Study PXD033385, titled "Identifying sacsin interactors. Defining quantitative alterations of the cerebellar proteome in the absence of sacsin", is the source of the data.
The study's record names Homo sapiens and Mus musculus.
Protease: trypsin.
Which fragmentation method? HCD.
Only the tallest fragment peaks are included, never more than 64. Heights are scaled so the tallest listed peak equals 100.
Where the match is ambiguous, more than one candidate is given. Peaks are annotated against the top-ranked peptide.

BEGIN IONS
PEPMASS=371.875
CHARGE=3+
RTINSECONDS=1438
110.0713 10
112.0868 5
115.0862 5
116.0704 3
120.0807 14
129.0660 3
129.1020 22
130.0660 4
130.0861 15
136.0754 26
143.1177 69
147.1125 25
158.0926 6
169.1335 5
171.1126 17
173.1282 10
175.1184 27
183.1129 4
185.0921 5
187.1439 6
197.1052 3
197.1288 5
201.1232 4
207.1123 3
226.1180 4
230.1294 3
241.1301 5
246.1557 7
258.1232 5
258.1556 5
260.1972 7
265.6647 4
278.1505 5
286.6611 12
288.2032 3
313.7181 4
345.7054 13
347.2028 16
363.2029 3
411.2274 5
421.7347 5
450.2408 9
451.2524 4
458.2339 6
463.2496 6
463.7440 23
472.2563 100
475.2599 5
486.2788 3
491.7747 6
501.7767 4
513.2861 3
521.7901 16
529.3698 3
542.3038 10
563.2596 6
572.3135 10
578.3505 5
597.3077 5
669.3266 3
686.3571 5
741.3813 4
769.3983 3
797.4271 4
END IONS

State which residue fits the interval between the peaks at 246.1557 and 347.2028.
A residue mass of 101.0477, that of threonine (T), matches the observed gap of 101.0471.

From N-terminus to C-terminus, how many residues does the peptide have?
It has 10 residues.

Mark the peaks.
112.0868 Imm-R-NH3 | 143.1177 a2 | 158.0926 y1-NH3 | 171.1126 b2 | 173.1282 int. VT-CO | 175.1184 y1 | 183.1129 int. VT-H2O | 201.1232 int. VT | 226.1180 int. PQ | 246.1557 y2 | 258.1556 int. TR | 278.1505 y5-NH3++ | 286.6611 y5++ | 347.2028 y3 | 421.7347 y7++ | 458.2339 y4-NH3 | 463.2496 y8-H2O++ | 463.7440 y8-NH3++ | 472.2563 y8++ | 475.2599 y4 | 521.7901 y9++ | 542.3038 b5 | 572.3135 y5 | 669.3266 y6-NH3 | 686.3571 y6

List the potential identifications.
AVTRNPQTAR
How sure: 0.99
Could also be: nothing close

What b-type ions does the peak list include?
b2 and b5.

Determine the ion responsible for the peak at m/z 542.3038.
m/z: 542.3038 | Ion: b5 | Description: the first 5 residues (AVTRN), charge 1+

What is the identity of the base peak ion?
What appears at m/z 472.2563 is y8++, namely the last 8 residues (TRNPQTAR), charge 2+.

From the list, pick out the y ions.
y1, y2, y3, y4, y5, y6, y7, y8 and y9.